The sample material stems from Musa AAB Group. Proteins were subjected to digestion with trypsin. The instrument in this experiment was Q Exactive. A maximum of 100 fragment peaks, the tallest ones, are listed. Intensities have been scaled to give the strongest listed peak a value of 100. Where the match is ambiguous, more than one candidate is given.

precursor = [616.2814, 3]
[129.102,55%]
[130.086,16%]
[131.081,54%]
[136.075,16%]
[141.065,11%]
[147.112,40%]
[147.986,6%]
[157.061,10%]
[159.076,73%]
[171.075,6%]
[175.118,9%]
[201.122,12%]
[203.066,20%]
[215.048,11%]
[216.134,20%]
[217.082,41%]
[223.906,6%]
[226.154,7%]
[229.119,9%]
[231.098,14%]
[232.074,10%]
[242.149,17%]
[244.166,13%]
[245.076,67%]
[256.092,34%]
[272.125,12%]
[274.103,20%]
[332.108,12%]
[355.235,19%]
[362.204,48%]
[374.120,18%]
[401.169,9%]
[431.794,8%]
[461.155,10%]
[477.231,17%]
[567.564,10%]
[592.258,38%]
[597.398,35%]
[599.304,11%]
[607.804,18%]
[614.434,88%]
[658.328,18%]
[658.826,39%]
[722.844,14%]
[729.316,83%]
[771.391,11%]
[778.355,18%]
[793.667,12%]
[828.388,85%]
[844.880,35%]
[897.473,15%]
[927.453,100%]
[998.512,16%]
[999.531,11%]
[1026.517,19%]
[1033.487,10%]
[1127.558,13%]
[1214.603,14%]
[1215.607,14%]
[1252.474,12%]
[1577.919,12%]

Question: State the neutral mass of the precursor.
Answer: 1845.822 Da, the result of (m/z minus 1.00728) times 3.

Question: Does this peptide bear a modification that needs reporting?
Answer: No reportable modification.

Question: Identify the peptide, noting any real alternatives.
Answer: ASDEETSTVVVHDDAGSK
Chance of being right: 99%
Lower-ranked matches: none found

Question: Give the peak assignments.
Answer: 129.102 (y1-H2O), 130.086 (y1-NH3), 131.081 (a2), 141.065 (b2-H2O), 147.112 (y1), 159.076 (b2), 201.122 (TV internal), 203.066 (SD internal), 216.134 (y2-H2O), 217.082 (DE-CO internal), 231.098 (ET internal), 245.076 (DE internal), 256.092 (b3-H2O), 274.103 (b3), 332.108 (SDE internal), 362.204 (y4), 374.120 (DEE internal), 461.155 (SDEE internal), 477.231 (y5), 592.258 (y6), 607.804 (y12^2), 658.328 (y13^2), 722.844 (y14^2), 729.316 (y7), 828.388 (y8), 844.880 (y16^2), 927.453 (y9), 1026.517 (y10), 1127.558 (y11), 1214.603 (y12), 1215.607 (y12 isotope)

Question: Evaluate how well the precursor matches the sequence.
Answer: The error is -0.2 ppm, given a calculated m/z of 616.2816.

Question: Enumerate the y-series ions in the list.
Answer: y1, y4, y5, y6, y7, y8, y9, y10, y11, y12, y13, y14 and y16.

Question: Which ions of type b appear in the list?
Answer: b2 and b3.

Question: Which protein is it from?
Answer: Cyanobacterial aminoacyl-tRNA synthetase CAAD domain-containing protein (MUK42_19817, A0A9E7K1N8, Musa troglodytarum), residues 73 to 90.